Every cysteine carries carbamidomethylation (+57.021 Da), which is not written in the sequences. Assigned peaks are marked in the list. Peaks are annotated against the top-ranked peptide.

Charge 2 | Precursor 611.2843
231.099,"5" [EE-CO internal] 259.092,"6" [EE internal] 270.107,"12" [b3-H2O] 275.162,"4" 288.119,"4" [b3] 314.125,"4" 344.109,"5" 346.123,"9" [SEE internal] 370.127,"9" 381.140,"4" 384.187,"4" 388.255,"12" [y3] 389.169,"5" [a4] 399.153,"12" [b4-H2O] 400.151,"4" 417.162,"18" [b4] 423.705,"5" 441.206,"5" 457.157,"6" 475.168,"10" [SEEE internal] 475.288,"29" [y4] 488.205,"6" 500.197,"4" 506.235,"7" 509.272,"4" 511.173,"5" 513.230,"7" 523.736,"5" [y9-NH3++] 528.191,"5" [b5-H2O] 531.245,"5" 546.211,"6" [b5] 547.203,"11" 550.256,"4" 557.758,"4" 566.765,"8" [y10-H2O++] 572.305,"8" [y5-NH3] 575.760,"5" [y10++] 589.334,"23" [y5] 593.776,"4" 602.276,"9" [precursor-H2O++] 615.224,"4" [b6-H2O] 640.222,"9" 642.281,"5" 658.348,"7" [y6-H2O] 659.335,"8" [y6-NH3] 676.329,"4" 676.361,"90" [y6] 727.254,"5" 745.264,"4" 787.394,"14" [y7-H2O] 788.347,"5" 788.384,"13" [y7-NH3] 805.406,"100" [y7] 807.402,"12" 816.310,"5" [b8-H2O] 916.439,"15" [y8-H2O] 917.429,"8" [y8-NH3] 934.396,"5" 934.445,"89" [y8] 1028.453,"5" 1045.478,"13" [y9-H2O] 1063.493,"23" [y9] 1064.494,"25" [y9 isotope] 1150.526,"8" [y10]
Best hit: ASEEESNSLQK
Est. probability: 0.99
Modified residues: none; Calculated mass: 1220.5521 Da; Precursor error: +1.6 ppm; Intensity explained: 79%; Observed mass: 1220.554 Da; Order not shown by the fragments: L9-K11

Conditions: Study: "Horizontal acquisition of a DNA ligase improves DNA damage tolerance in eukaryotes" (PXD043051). The sample analysed here came from Adineta vaga. Conditions of this sample: material: whole animal soluble protein extract. For digestion, trypsin was used. Spectra were acquired on timsTOF Pro.